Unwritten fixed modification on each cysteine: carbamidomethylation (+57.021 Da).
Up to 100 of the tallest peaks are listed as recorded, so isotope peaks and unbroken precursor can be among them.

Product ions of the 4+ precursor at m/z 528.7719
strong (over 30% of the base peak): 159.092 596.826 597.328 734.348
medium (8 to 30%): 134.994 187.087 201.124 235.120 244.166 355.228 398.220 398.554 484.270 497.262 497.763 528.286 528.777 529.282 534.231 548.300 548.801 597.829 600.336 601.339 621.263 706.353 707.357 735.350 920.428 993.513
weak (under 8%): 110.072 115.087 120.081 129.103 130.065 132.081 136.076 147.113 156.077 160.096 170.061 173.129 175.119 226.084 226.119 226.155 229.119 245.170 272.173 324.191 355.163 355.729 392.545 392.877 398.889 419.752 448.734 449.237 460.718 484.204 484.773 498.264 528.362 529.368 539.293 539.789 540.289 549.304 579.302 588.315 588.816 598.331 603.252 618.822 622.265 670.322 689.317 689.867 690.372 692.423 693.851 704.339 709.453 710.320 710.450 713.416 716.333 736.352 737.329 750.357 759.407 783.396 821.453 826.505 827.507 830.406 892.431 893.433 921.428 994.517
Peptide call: FRDDSIWPQEEPAIRPR (high, 99%)
Mods: none
Theoretical neutral mass: 2111.0548 Da
Precursor mass error: +1.7 ppm
Share of listed intensity explained: 66%
Precursor neutral mass: 2111.058 Da
Order not fixed by the main ion series: F1-D4, P12-R15
Fragment ions:
mz,ion
175.119,y1
272.173,y2
709.453,y6
355.228,y6++
419.752,y7++
484.270,y8++
548.300,y9++
596.826,y10++
398.220,y10+++
689.867,y11++
534.231,b4
621.263,b5
734.348,b6
920.428,b7
460.718,b7++
692.423,y6-NH3
539.293,y9-H2O++
539.789,y9-NH3++
588.315,y10-NH3++
603.252,b5-H2O
716.333,b6-H2O
706.353,a6
892.431,a7
173.129,internal SI-CO
201.124,internal SI
226.119,internal PQ
355.163,internal PQE
484.204,internal PQEE
120.081,Imm-F
159.092,Imm-W
160.096,Imm-W isotope
355.729,y6++ isotope
398.554,y10+++ isotope
398.889,y10+++ 2nd isotope
484.773,y8++ isotope
540.289,y9-NH3++ isotope
548.801,y9++ isotope
549.304,y9++ 2nd isotope
588.816,y10-NH3++ isotope
597.328,y10++ isotope
597.829,y10++ 2nd isotope
598.331,y10++ 3rd isotope
622.265,b5 isotope
690.372,y11++ isotope
707.357,a6 isotope
710.450,y6 isotope
735.350,b6 isotope
736.352,b6 2nd isotope
893.433,a7 isotope
921.428,b7 isotope

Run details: Organism of origin: Homo sapiens. Fragmentation | HCD.